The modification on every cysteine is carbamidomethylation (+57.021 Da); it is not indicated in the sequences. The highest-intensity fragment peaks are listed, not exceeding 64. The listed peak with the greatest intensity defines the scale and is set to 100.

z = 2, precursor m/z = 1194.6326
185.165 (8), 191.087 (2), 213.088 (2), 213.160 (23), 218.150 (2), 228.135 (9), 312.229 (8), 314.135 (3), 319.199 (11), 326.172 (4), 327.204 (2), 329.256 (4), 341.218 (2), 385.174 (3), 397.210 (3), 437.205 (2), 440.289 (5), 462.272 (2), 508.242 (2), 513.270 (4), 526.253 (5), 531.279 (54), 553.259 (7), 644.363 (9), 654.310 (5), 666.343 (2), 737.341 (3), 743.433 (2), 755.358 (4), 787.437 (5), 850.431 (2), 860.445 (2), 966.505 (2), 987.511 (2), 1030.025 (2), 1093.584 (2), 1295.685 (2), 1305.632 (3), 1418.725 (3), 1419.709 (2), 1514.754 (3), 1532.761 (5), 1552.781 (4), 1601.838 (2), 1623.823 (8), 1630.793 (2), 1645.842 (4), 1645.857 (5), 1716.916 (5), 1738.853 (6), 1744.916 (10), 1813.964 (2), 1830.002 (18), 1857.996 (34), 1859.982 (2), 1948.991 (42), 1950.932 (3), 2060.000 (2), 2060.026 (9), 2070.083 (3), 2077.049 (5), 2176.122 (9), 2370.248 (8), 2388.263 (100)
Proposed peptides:
1. IVVQPLDAEQTTASGLVIPDTAK plus a sodium ion in place of a proton (+21.982 Da), site not determined	0.90
Organism: Streptomyces rimosus
Annotated peaks: {"2388.263": "parent", "531.279": "y5", "1948.991": "y19", "1857.996": "b18", "213.160": "b2", "1830.002": "a18", "319.199": "y3", "1744.916": "b17", "2060.026": "y20-NH3", "228.135": "internal VQ", "2176.122": "y21", "644.363": "y6", "185.165": "a2", "312.229": "b3", "1623.823": "y16", "1738.853": "y17", "440.289": "b4", "1532.761": "b15", "1716.916": "a17", "2077.049": "y20", "1552.781": "y15", "326.172": "internal PLD", "1645.842": "b16", "513.270": "y5-H2O", "314.135": "internal PDT", "2070.083": "b20", "1514.754": "b15-H2O", "385.174": "internal PDTA", "397.210": "internal PLDA", "743.433": "y7", "327.204": "internal VVQ", "1030.025": "y20-H2O 2+", "218.150": "y2", "987.511": "b9", "213.088": "internal PD"}

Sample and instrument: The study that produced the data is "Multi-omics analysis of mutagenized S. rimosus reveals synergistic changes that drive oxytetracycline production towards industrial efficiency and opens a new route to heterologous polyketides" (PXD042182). Organism(s): Streptomyces rimosus subsp. rimosus. Sample details: material: cells. Protease for the digest: trypsin. The spectra were recorded on Q Exactive HF. Peaks come from MaxQuant's processed lists, in which most multiply charged fragments are given as 1+.